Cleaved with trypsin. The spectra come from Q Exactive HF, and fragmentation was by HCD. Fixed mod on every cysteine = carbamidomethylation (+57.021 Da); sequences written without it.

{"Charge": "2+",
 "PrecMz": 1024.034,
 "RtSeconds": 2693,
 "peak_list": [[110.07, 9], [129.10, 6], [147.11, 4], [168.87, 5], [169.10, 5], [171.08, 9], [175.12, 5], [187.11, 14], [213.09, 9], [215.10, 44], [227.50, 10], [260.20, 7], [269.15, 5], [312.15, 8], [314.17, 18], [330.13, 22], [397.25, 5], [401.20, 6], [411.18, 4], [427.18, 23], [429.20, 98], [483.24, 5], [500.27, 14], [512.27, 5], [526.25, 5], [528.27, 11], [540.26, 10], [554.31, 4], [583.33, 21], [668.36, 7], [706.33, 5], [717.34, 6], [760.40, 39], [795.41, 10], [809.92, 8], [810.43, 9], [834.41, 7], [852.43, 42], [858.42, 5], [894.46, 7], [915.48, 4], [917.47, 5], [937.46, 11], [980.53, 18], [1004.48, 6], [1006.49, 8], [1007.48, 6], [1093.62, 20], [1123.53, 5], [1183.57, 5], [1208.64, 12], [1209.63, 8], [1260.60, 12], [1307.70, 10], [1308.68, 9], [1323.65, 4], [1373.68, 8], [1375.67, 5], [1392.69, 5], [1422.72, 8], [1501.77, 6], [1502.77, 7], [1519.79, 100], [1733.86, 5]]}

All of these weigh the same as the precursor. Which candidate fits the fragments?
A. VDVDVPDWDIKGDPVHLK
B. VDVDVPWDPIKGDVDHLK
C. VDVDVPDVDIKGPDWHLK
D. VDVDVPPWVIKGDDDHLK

Candidate C.

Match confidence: 99%
Annotated peaks:
m/z 110.07: imm(H)
m/z 129.10: y1-H2O
m/z 147.11: y1
m/z 187.11: a2
m/z 213.09: internal PD
m/z 215.10: b2
m/z 260.20: y2
m/z 312.15: internal DVP
m/z 314.17: b3
m/z 330.13: internal DVD
m/z 397.25: y3
m/z 427.18: internal DVPD
m/z 429.20: b4
m/z 528.27: b5
m/z 540.26: internal PDVDI
m/z 583.33: y4
m/z 668.36: internal PDVDIK
m/z 760.40: y13^2
m/z 795.41: y6
m/z 809.92: y14^2
m/z 834.41: y7-H2O
m/z 852.43: y7
m/z 980.53: y8
m/z 1093.62: y9
m/z 1208.64: y10
m/z 1307.70: y11
m/z 1422.72: y12
m/z 1501.77: y13-H2O
m/z 1502.77: y13-NH3
m/z 1519.79: y13
m/z 1733.86: y15